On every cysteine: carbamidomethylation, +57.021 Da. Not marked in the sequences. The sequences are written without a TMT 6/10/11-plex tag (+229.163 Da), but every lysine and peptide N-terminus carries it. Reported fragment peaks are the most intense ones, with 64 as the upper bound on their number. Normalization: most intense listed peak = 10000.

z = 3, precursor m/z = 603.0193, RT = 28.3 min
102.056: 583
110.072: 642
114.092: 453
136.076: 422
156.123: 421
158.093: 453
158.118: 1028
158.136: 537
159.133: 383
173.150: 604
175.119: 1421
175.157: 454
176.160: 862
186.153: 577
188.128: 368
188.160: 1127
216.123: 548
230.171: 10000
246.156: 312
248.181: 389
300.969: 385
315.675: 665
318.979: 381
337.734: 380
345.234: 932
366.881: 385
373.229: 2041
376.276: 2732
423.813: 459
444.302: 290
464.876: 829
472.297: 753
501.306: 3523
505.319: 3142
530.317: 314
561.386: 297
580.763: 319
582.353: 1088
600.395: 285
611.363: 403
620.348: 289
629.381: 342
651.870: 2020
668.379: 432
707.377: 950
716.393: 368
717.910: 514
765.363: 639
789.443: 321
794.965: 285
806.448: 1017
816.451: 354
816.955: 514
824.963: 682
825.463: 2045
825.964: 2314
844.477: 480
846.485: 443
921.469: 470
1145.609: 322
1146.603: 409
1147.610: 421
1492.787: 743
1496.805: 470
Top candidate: E(me)VGKDVSDEK [very likely, 90%]
Explained intensity: 53% | Bonds covered: 8 of 9 | Species: Mus musculus | Observed mass: 1806.036 Da | Order taken from the database: G3-K4
What each peak is:
ion	m/z
immonium E	102.06
intact tag	230.17
a1	345.23
b1	373.23
y1	376.28
a2	444.30
b2	472.30
b5^2	501.31
y2	505.32
internal GKD	530.32
y3	620.35
internal VGKD	629.38
b8^2	651.87
y8^2	668.38
y4	707.38
b9^2	716.39
y9^2	717.91
y5	806.45
y6	921.47

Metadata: The biological source of the sample is Mus musculus. Sample conditions: strain: C57BL/6 background; material: tibialis anterior muscle; health: mixed: healthy and Duchenne muscular dystrophy models; time: 16 weeks of age; multiplexed genotypes: wild type, mdx, mdx52 (3 mice each); fraction: IEF fraction 61. Peptides were generated by digestion with trypsin. The fragmentation method was HCD, and the measurements were made on Q Exactive.